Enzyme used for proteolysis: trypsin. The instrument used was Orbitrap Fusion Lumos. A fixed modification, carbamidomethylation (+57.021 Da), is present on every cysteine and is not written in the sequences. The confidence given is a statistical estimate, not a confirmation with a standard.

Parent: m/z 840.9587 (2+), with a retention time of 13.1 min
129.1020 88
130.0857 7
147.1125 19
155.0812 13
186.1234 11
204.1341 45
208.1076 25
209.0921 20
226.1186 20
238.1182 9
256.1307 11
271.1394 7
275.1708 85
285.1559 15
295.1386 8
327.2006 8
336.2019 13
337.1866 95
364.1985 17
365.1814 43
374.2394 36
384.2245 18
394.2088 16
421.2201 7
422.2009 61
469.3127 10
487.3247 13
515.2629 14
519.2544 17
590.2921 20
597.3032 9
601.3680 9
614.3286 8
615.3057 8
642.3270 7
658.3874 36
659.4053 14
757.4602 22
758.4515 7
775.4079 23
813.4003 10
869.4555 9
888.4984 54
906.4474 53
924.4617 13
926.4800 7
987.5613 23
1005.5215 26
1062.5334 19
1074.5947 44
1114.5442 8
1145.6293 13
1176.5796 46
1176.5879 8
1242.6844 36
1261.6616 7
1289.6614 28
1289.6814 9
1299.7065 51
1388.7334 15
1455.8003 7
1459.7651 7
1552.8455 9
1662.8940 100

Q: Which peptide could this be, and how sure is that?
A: QPGVGPASVMVGNLVAGK
Estimated probability: 99%

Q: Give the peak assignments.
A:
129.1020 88 y1-H2O
130.0857 7 y1-NH3
147.1125 19 y1
155.0812 13 int PG
186.1234 11 y2-H2O
204.1341 45 y2
208.1076 25 b2-H2O
209.0921 20 b2-NH3
226.1186 20 b2
238.1182 9 int PAS-H2O
256.1307 11 int PAS
271.1394 7 int VGN
275.1708 85 y3
285.1559 15 int GNL
295.1386 8 unassigned
327.2006 8 int NLV
336.2019 13 unassigned
337.1866 95 unassigned
364.1985 17 b4-H2O
365.1814 43 b4-NH3
374.2394 36 y4
384.2245 18 int VGNL
394.2088 16 unassigned
421.2201 7 b5-H2O
422.2009 61 b5-NH3
469.3127 10 unassigned
487.3247 13 y5
515.2629 14 unassigned
519.2544 17 b6-NH3
590.2921 20 b7-NH3
597.3032 9 unassigned
601.3680 9 y6
614.3286 8 unassigned
615.3057 8 unassigned
642.3270 7 unassigned
658.3874 36 y7
659.4053 14 unassigned
757.4602 22 y8
758.4515 7 unassigned
775.4079 23 b9-H2O
813.4003 10 unassigned
869.4555 9 unassigned
888.4984 54 y9
906.4474 53 b10-H2O
924.4617 13 b10
926.4800 7 unassigned
987.5613 23 y10
1005.5215 26 b11-H2O
1062.5334 19 b12-H2O
1074.5947 44 y11
1114.5442 8 unassigned
1145.6293 13 y12
1176.5796 46 b13-H2O
1176.5879 8 unassigned
1242.6844 36 y13
1261.6616 7 unassigned
1289.6614 28 b14-H2O
1289.6814 9 unassigned
1299.7065 51 y14
1388.7334 15 b15-H2O
1455.8003 7 y16
1459.7651 7 b16-H2O
1552.8455 9 y17
1662.8940 100 unassigned

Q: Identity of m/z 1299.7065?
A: You are looking at y14 at m/z 1299.7065, which corresponds to the last 14 residues (GPASVMVGNLVAGK), charge 1+.

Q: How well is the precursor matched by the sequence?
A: Calculation gives m/z 840.9587, hence an error of 0.0 ppm.

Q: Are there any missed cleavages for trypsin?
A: There are none.

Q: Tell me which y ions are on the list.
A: y1, y2, y3, y4, y5, y6, y7, y8, y9, y10, y11, y12, y13, y14, y16 and y17.